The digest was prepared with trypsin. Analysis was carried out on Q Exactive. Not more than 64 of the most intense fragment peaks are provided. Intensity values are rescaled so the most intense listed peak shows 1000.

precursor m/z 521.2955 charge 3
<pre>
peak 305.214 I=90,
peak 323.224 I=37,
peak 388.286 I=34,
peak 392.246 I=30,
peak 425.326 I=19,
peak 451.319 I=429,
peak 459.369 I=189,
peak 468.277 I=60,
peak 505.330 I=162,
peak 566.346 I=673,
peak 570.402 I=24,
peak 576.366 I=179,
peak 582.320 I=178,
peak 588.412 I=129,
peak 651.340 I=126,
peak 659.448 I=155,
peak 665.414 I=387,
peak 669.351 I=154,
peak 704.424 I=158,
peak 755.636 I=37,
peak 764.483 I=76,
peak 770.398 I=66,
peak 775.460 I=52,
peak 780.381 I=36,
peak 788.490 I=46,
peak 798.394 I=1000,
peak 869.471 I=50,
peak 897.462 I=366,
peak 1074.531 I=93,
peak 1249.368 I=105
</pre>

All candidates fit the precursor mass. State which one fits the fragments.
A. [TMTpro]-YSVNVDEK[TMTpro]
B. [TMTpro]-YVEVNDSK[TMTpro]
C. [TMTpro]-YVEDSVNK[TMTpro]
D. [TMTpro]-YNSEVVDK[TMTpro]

Candidate D: [TMTpro]-YNSEVVDK[TMTpro]. In terms of matched b and y ions, the counts are 2 for A, 2 for B, 2 for C and 9 for D.

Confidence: 99%
What each peak is: 798.394: b4, 566.346: y2, 451.319: y1, 665.414: y3, 897.462: b5, 582.320: b2, 669.351: b3, 651.340: b3-H2O, 305.214: cleaved tag, 764.483: y4, 770.398: a4, 468.277: b1, 869.471: a5, 780.381: b4-H2O